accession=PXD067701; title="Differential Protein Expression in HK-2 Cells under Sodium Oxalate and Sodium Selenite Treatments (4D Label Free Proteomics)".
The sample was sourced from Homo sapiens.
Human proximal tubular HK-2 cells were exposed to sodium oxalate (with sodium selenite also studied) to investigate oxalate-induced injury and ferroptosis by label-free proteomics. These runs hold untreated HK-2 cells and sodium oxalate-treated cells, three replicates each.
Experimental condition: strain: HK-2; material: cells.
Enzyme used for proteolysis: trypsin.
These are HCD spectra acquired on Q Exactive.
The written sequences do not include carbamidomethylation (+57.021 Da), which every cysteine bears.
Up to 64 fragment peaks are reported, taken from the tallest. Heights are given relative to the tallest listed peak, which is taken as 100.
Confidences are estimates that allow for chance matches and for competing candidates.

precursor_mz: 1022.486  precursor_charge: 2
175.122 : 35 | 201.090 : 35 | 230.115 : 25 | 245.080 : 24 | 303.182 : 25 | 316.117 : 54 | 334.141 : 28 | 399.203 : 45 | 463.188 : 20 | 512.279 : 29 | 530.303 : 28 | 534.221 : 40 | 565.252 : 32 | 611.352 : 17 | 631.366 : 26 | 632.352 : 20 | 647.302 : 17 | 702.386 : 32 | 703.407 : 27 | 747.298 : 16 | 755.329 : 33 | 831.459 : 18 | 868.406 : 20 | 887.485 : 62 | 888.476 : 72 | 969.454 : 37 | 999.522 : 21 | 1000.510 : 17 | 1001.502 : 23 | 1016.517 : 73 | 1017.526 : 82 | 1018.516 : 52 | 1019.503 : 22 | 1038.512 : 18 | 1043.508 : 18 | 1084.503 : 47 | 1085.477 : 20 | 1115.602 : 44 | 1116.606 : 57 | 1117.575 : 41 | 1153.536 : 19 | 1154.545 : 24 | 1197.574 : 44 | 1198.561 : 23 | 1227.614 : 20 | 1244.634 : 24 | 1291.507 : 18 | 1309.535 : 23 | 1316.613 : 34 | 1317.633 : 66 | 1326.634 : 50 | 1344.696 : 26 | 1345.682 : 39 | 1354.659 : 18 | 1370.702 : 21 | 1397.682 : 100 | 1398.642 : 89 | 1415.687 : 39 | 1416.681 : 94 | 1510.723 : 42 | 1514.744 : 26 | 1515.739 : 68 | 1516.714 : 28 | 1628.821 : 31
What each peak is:
m/z 1197.57: y10
m/z 1510.72: y13
m/z 534.22: b5
m/z 969.45: y8
m/z 755.33: y6
m/z 334.14: b3
m/z 463.19: b4
m/z 868.41: y7
m/z 647.30: b6
Best hit: AFDEAIAELDTLNEDSYK - 90%
PTMs: none; Matched intensity: 12%; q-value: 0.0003; Protein: 14-3-3 protein theta (YWHAQ, P27348); Residues: 195-212; Taxon: Homo sapiens